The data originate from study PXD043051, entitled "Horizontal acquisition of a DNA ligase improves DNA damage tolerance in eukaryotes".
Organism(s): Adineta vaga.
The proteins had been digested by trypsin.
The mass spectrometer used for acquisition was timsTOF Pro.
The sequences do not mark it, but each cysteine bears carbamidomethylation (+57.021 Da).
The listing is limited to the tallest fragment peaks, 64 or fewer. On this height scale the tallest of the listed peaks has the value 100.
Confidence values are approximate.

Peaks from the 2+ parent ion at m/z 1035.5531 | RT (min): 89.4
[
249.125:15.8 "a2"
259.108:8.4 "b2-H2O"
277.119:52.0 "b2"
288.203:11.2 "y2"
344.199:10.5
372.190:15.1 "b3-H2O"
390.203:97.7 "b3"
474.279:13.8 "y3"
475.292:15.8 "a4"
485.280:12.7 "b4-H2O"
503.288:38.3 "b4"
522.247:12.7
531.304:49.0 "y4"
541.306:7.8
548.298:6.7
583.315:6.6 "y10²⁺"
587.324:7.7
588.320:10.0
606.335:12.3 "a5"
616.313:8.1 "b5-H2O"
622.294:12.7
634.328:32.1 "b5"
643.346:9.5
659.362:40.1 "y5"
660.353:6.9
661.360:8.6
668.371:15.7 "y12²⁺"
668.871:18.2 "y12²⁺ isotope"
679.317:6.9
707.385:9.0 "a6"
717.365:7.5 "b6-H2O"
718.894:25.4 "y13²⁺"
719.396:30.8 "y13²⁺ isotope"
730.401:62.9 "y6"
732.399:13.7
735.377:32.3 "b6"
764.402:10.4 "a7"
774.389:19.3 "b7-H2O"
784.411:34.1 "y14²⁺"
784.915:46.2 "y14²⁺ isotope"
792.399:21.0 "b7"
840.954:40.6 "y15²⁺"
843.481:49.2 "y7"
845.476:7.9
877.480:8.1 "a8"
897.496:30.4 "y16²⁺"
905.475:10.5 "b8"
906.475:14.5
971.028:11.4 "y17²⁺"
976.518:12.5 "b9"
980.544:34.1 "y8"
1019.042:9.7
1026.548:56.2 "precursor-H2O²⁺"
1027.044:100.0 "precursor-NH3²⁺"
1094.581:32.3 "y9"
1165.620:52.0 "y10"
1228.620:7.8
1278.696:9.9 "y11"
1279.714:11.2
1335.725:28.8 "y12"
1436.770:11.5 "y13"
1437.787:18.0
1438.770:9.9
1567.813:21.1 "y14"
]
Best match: EFLIMTGIANHLAQGWIR (99%)
PTMs: none
Chemical formula: C95H148N26O24S
Precursor mass error: +1.7 ppm
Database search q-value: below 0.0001
Neutral mass: 2069.092 Da